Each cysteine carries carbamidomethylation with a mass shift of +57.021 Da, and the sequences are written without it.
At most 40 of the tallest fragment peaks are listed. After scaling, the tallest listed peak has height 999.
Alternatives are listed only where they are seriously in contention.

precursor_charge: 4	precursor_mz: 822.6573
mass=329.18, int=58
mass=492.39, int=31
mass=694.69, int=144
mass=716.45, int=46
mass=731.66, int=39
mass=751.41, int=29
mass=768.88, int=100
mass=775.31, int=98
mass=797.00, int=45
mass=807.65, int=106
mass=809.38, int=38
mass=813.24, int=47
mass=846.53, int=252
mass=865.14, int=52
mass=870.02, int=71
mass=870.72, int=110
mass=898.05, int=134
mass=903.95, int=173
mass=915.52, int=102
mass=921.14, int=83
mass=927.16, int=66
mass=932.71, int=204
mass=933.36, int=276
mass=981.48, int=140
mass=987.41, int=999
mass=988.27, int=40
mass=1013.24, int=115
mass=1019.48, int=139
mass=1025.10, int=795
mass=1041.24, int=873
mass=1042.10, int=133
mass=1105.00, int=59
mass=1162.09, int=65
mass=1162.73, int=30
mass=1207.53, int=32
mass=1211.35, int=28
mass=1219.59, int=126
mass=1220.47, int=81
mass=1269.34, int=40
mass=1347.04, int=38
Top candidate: SQIYSTAVDNQPSVDVHVLQGER(+10.01)PMAADNK(+8.01) [good, 90%]
Mods: a heavy SILAC label on R23 and a heavy SILAC label on K30; Chemical formula: C126[13C]12H221N35[15N]6O49S; Theoretical neutral mass: 3286.6007 Da; Error: -0.2 ppm; Cleavages seen: 9 of 29; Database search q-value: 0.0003; Source protein: Chaperone protein DnaK (dnaK, A6QHC3); Species: Staphylococcus aureus; Measured neutral mass: 3286.600 Da; Order not fixed by the main ion series: S1-Q2, T6-A7, P12-K30
Fragment annotation:
mass=329.18, int=58, ann=b_3
mass=492.39, int=31, ann=b_4
mass=694.69, int=144, ann=y_19 3+
mass=716.45, int=46, ann=unknown
mass=731.66, int=39, ann=unknown
mass=751.41, int=29, ann=b_7
mass=768.88, int=100, ann=unknown
mass=775.31, int=98, ann=y_21 3+
mass=797.00, int=45, ann=unknown
mass=807.65, int=106, ann=unknown
mass=809.38, int=38, ann=unknown
mass=813.24, int=47, ann=unknown
mass=846.53, int=252, ann=y_23 3+
mass=865.14, int=52, ann=unknown
mass=870.02, int=71, ann=unknown
mass=870.72, int=110, ann=unknown
mass=898.05, int=134, ann=unknown
mass=903.95, int=173, ann=y_25 3+
mass=915.52, int=102, ann=unknown
mass=921.14, int=83, ann=unknown
mass=927.16, int=66, ann=unknown
mass=932.71, int=204, ann=unknown
mass=933.36, int=276, ann=unknown
mass=981.48, int=140, ann=y_27-H2O 3+ or y_27-NH3 3+
mass=987.41, int=999, ann=y_27 3+
mass=988.27, int=40, ann=unknown
mass=1013.24, int=115, ann=unknown
mass=1019.48, int=139, ann=unknown
mass=1025.10, int=795, ann=y_28 3+
mass=1041.24, int=873, ann=y_19 2+
mass=1042.10, int=133, ann=unknown
mass=1105.00, int=59, ann=y_20 2+
mass=1162.09, int=65, ann=y_21 2+
mass=1162.73, int=30, ann=unknown
mass=1207.53, int=32, ann=b_11
mass=1211.35, int=28, ann=unknown
mass=1219.59, int=126, ann=y_22 2+
mass=1220.47, int=81, ann=unknown
mass=1269.34, int=40, ann=y_23 2+
mass=1347.04, int=38, ann=unknown

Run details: The analysed material came from Staphylococcus aureus subsp. aureus str. Newman. Sample details: strain: Newman; material: cells; medium: chemically defined medium without methionine; treatment: methionine addition after methionine deprivation; dose: 10 mM methionine. Digestion protease: trypsin. Fragment tolerance: 0.5 m/z.